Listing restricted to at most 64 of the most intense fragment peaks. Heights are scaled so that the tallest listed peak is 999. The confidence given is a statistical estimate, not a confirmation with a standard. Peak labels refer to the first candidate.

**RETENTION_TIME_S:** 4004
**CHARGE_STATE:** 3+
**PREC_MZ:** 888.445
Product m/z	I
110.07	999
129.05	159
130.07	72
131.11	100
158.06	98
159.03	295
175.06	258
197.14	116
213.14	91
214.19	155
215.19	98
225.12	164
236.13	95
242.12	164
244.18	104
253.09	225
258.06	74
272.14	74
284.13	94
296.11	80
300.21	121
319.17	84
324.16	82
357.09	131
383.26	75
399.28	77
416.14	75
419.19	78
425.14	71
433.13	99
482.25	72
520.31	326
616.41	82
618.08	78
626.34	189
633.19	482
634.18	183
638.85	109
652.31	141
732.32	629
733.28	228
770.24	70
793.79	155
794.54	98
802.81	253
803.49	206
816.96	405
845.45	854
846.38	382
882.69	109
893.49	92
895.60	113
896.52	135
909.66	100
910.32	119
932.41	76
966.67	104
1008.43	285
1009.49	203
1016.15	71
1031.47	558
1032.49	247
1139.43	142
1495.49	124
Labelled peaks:
y1 +R 175.06
y3 +SG 319.17
y4 +N 433.13
y5 +S 520.31
y7 +VL 732.32
y8 +L 845.45
y9 +W 1031.47
b2 +IQ 242.12
b3 +D 357.09
b5 +LR 626.34
b8 +PVA 893.49
b9 +D 1008.43
b14++ 816.96
b15++ +W 910.32
b16++ +L 966.67
b17++ +V 1016.15
y1-NH3 158.06
y4-NH3 416.14
b2-NH3 225.12
y6 or b11++ 633.19
p-H2O+++ 882.69
imm(H) 110.07
imm(W) 159.03
y7 13C 733.28
y8 13C 846.38
b9 13C 1009.49
y9 13C 1032.49
Plausible peptides:
1. IQDLRPVADQEDDHWLVLSNSGR	confident, 99%
Source protein: Uncharacterized protein (SPN3US_0106, G5DEJ9)
Location: 32-54
Taxon: Salmonella phage
Order not shown by the fragments: I1-Q2, L4-R5, P6-A8, Q10-H14, S21-G22

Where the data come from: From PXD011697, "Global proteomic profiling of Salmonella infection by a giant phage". The biological material was derived from Salmonella phage SPN3US. Digestion enzyme: trypsin. Spectrometer: Orbitrap Fusion Lumos. Fragments were measured at unit resolution, so match them within 0.5 m/z.